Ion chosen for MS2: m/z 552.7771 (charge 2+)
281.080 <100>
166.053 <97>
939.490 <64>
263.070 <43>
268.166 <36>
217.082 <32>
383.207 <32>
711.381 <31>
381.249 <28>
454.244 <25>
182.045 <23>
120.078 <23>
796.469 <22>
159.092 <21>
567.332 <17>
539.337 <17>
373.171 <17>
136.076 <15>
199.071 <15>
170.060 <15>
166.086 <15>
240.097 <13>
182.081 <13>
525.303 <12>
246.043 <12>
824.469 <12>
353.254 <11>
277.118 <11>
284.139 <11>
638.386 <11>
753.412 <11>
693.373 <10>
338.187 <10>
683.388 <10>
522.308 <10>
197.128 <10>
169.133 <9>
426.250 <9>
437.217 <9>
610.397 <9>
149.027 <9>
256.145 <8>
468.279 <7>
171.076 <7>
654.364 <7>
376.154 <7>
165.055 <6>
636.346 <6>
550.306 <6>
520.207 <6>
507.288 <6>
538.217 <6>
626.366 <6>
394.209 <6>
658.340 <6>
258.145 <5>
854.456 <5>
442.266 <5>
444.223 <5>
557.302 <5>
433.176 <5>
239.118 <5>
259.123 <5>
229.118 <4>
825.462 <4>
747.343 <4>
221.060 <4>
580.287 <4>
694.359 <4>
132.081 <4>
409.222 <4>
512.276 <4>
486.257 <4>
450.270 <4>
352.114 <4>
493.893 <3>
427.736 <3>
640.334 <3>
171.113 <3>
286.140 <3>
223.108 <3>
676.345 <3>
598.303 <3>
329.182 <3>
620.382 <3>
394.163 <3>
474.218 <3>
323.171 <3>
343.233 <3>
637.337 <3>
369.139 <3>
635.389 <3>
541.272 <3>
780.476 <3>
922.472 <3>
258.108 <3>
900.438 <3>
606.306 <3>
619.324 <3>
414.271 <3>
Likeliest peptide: WPVALSGLDM[Oxidation]
ID confidence: almost certain, 99%
Modifications: oxidation on M10
Molecular formula: C50H77N11O15S
Calculated monoisotopic mass: 1103.5321 Da
Matched intensity: 66%
Bonds covered: 8 of 9
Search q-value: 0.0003
From protein: Probable ATP-dependent RNA helicase DDX5 (DDX5, P17844)
Taxon: Homo sapiens
Ion assignments:
m/z 166.053: y1 +M[Oxidation]
m/z 281.080: y2 +D
m/z 394.163: y3 +L
m/z 538.217: y5 +SG
m/z 284.139: b2 +WP
m/z 383.207: b3 +V
m/z 454.244: b4 +A
m/z 567.332: b5 +L
m/z 654.364: b6 +S
m/z 711.381: b7 +G
m/z 824.469: b8 +L
m/z 939.490: b9 +D
m/z 217.082: y2-CH4SO
m/z 263.070: y2-H2O
m/z 376.154: y3-H2O
m/z 433.176: y4-H2O
m/z 474.218: y5-CH4SO
m/z 520.207: y5-H2O
m/z 658.340: y7-CH4SO
m/z 854.456: y9-CH4SO
m/z 636.346: b6-H2O
m/z 693.373: b7-H2O
m/z 256.145: a2
m/z 426.250: a4
m/z 539.337: a5
m/z 626.366: a6
m/z 683.388: a7
m/z 796.469: a8
m/z 169.133: PV-CO internal
m/z 171.113: VA internal
m/z 197.128: PV internal
m/z 229.118: LD internal
m/z 258.145: LSG internal
m/z 268.166: PVA internal
m/z 286.140: GLD internal
m/z 329.182: ALSG internal
m/z 373.171: SGLD internal
m/z 381.249: PVAL internal
m/z 468.279: PVALS internal
m/z 525.303: PVALSG internal
m/z 159.092: imm W

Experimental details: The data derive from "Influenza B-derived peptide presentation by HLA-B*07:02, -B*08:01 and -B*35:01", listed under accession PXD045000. Sample species: Homo sapiens. Recorded for this sample: strain: C1R.B*35:01; material: B-lymphoblastoid cells; genotype: transfected with HLA-B*35:01; treatment: uninfected; extract: HLA class I peptides immunopurified with W6/32 antibody; fraction: pool 1. No protease was added before measurement. Data acquired on Q Exactive.